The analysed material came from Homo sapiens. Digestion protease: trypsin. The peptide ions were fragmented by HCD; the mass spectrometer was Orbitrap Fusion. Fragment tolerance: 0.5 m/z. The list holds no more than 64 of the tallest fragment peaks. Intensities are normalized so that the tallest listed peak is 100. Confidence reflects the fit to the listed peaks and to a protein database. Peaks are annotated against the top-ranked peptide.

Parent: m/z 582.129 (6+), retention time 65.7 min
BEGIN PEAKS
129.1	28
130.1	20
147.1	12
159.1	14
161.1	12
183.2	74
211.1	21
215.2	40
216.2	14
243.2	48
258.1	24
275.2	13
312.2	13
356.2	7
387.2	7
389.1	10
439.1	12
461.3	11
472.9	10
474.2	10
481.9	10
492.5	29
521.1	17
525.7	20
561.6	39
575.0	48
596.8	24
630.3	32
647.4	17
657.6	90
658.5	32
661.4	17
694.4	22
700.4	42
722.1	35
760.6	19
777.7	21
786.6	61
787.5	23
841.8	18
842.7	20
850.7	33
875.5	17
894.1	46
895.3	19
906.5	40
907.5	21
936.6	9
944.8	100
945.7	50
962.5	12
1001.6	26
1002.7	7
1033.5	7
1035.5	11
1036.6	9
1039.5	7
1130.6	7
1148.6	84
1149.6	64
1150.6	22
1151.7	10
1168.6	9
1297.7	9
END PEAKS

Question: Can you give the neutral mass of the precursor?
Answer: The value is 3486.730 Da, the product of (m/z − 1.00728) and 6.

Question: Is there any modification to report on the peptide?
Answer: Nope.

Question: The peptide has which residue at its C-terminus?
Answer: K = lysine.

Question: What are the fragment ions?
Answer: 129.1 is y1-H2O, 147.1 is y1, 159.1 is Imm-W, 215.2 is a2, 243.2 is b2, 258.1 is y2-NH3, 275.2 is y2, 356.2 is b3, 461.3 is y3, 481.9 is b8²⁺, 575.0 is b10²⁺, 630.3 is y15³⁺ or b5-NH3, 647.4 is b5, 657.6 is y10²⁺, 661.4 is y5, 700.4 is y17³⁺, 722.1 is y11²⁺, 760.6 is b6, 786.6 is y12²⁺, 875.5 is b7, 894.1 is y14²⁺, 944.8 is y15²⁺, 962.5 is b8, 1033.5 is b9, 1130.6 is b10-H2O, 1148.6 is b10, 1149.6 is b10 13C

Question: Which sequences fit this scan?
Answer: LEIKYIDSADLEPITSQEEPVRYHEAWQK (99%)

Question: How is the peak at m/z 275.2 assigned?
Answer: The m/z 275.2 peak is y2, meaning the last 2 residues (QK), charge 1+.